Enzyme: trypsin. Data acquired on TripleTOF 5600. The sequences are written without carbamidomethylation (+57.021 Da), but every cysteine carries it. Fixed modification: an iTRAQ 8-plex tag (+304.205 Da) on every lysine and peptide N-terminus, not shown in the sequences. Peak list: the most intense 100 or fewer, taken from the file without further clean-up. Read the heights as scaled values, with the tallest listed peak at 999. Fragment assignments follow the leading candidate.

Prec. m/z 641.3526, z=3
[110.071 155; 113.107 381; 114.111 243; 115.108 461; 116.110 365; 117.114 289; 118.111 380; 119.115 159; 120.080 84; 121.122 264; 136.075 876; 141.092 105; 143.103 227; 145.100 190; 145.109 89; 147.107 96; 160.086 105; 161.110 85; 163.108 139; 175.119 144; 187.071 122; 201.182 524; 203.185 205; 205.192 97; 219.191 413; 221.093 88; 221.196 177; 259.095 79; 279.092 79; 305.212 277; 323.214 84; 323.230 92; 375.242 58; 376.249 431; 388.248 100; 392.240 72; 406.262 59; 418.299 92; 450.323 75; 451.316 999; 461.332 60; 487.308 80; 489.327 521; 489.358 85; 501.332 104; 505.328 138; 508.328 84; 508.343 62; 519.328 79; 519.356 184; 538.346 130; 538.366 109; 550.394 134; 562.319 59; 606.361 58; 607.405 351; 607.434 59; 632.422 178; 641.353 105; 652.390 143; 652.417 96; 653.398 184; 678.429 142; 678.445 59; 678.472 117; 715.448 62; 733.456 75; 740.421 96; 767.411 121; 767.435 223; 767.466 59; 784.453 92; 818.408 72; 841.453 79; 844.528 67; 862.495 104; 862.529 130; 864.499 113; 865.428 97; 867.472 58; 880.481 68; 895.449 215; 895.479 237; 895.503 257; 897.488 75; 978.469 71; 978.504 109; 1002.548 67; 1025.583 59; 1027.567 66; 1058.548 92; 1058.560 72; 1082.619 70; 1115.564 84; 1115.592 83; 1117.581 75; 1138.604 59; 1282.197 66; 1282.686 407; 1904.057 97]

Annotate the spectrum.
y(1)+ +K = 451.316 | y(2)+ +V = 550.394 | y(3)+ +G = 607.405 | y(4)+ +A = 678.445 | y(6)+ +GE = 864.499 | y(7)+ +Y = 1027.567 | b(1)+ +A = 376.249 | b(2)+ +L = 489.327 | b(3)+ +Y = 652.390 | b(4)+ +D = 767.435 | b(5)+ +Q = 895.479 | b(6)+ +Y = 1058.548 | b(7)+ +G = 1115.564 | y(8)-NH3+ = 1138.604 | a(2)+ = 461.332 | prec+++ = 641.353 | Y immonium = 136.075 | cleaved tag = 305.212 | reporter ion = 113.107 | reporter ion = 114.111 | reporter ion = 115.108 | reporter ion = 116.110 | reporter ion = 117.114 | reporter ion = 118.111 | reporter ion = 119.115 | reporter ion = 121.122

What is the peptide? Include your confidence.
ALYDQYGEAGVK (99%)

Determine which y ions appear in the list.
y1, y2, y3, y4, y6 and y7.

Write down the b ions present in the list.
b1, b2, b3, b4, b5, b6 and b7.

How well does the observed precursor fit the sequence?
Theory gives m/z 641.3542; the error is then -2.4 ppm.